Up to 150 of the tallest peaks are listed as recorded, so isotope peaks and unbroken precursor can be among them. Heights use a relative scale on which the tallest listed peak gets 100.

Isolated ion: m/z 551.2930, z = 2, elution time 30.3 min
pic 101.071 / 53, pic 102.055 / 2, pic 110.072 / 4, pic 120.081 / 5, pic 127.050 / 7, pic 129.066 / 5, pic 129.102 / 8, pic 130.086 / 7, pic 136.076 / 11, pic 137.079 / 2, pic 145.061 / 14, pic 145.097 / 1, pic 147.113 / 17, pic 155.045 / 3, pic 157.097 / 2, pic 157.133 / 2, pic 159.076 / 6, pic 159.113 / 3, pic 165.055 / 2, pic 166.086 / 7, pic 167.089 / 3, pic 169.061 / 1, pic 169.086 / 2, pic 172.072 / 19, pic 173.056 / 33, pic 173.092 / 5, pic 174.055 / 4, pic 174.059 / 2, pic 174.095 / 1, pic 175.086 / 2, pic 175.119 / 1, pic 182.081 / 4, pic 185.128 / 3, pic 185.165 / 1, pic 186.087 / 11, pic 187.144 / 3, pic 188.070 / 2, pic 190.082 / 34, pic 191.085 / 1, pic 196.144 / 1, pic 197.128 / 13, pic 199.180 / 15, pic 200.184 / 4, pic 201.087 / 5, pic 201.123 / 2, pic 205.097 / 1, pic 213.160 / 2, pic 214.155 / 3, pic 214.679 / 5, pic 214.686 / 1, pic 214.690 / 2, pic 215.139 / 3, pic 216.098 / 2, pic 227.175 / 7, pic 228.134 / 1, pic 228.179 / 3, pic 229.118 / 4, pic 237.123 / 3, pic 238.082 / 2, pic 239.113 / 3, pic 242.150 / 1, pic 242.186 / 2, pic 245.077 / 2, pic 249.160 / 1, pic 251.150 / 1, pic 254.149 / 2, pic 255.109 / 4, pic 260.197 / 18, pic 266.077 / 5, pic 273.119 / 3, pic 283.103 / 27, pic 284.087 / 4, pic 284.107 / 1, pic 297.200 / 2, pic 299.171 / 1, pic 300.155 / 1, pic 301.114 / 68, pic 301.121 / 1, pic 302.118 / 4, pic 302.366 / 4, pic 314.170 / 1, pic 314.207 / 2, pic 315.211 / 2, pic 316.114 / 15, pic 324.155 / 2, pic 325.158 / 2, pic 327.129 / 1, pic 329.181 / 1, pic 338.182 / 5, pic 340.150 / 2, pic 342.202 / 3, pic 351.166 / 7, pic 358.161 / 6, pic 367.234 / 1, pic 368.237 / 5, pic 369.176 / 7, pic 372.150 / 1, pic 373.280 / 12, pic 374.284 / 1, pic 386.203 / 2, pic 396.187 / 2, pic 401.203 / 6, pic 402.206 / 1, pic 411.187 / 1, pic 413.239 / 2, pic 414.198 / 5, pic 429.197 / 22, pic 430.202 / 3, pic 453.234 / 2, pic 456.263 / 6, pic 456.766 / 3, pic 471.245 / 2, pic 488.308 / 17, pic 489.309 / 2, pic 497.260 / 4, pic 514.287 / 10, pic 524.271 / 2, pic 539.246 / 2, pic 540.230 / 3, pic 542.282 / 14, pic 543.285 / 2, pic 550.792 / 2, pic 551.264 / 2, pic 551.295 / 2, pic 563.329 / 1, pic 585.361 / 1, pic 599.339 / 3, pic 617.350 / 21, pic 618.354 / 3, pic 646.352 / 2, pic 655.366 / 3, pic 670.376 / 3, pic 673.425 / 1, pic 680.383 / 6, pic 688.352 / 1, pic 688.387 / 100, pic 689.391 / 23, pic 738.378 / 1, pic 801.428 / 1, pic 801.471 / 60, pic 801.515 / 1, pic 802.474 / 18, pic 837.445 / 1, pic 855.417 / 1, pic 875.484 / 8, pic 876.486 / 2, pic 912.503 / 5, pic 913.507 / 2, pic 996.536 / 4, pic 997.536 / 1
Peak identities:
147.113,y1
260.197,y2
373.280,y3
488.308,y4
617.350,y5
688.387,y6
801.471,y7
173.056,b2
301.114,b3
414.198,b4
129.102,y1-H2O
130.086,y1-NH3
242.186,y2-H2O
599.339,y5-H2O
670.376,y6-H2O
912.503,y8-NH3
456.263,y8-H2O^2+
155.045,b2-H2O
283.103,b3-H2O
284.087,b3-NH3
396.187,b4-H2O
145.061,a2
273.119,a3
386.203,a4
542.282,p-H2O^2+
551.295,p^2+
157.133,internal-IA-CO
173.092,internal-AE-CO
185.128,internal-IA
186.087,internal-GQ
199.180,internal-LL-CO
201.087,internal-AE
201.123,internal-DL-CO
214.155,internal-QI-CO
227.175,internal-LL
229.118,internal-DL
242.150,internal-QI
245.077,internal-ED
299.171,internal-GQI
314.170,internal-IAE
316.114,internal-AED
340.150,internal-EDL-H2O
342.202,internal-DLL
358.161,internal-EDL
429.197,internal-IAED
471.245,internal-EDLL
101.071,Q immonium
102.055,E immonium
174.059,b2 M+1
174.095,internal-AE-CO M+1
200.184,internal-LL-CO M+1
284.107,b3-H2O M+1
302.118,b3 M+1
374.284,y3 M+1
430.202,internal-IAED M+1
456.766,y8-H2O^2+ M+1
489.309,y4 M+1
618.354,y5 M+1
689.391,y6 M+1
802.474,y7 M+1
913.507,y8-NH3 M+1
Match: DGQIAEDLLK (near certain)
Monoisotopic mass: 1100.5714 Da
Error: +0.1 ppm
Share of listed intensity explained: 69%
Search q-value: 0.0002
Neutral mass: 1100.571 Da

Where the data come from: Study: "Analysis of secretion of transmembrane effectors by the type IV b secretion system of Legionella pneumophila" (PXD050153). The sample analysed here came from Legionella pneumophila. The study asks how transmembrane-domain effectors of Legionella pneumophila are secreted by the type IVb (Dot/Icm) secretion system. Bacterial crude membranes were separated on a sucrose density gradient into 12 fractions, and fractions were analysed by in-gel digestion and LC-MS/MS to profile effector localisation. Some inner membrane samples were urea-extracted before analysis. The proteins underwent trypsin digestion. Spectra were acquired by HCD fragmentation; the instrument was Q Exactive.